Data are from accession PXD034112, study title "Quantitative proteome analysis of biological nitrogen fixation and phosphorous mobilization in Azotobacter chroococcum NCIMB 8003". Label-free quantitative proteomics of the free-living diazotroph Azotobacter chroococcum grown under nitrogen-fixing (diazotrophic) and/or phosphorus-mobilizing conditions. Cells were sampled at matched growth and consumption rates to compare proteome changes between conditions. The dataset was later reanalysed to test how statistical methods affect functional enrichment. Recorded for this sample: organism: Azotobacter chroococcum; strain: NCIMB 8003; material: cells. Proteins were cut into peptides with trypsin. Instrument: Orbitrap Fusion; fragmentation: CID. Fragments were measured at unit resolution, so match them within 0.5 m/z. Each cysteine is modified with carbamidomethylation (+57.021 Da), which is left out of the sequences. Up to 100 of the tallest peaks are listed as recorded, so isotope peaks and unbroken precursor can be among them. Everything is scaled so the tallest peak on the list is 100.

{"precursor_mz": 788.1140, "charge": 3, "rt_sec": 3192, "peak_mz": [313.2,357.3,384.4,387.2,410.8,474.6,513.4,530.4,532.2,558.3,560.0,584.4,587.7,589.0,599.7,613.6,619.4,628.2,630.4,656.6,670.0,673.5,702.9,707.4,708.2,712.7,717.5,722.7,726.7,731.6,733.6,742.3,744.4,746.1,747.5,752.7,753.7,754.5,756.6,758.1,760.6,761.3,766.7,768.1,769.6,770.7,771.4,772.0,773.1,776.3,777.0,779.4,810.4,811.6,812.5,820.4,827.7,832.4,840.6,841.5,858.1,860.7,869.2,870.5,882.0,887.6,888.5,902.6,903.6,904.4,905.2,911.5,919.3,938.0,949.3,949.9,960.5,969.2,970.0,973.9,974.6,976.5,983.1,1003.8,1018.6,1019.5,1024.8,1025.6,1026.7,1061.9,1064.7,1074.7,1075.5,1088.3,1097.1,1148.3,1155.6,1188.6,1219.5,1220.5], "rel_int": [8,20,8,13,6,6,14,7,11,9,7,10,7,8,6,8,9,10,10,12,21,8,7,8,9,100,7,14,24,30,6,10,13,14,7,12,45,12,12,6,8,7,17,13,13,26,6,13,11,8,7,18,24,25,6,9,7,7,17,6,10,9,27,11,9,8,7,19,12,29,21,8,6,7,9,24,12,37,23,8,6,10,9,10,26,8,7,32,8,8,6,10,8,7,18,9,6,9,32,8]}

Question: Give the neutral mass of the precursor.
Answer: 2361.320 Da, calculated as (m/z − 1.00728) × 3.

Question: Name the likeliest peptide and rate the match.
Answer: AVAAIEAGHFRSQITPISIPQR
Reliability: confident

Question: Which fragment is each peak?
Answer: {"313.2": "b4+", "357.3": "y6++", "410.8": "b9++", "513.4": "y4+", "670.0": "b13++", "726.7": "b14++", "731.6": "y20+++", "768.1": "b15-H2O++", "772.0": "y13++", "810.4": "y7+", "820.4": "b9+", "840.6": "y14++", "869.2": "y15++", "882.0": "b17++", "904.4": "y16++", "911.5": "y8+", "969.2": "y17++", "1024.8": "y9+", "1025.6": "y18++"}

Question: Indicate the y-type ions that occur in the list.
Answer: y4, y6, y7, y8, y9, y13, y14, y15, y16, y17, y18 and y20.

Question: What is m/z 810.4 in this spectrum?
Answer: At m/z 810.4 the ion is y7+, which denotes the last 7 residues (PISIPQR), charge 1+.

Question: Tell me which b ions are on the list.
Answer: b4, b9, b13, b14 and b17.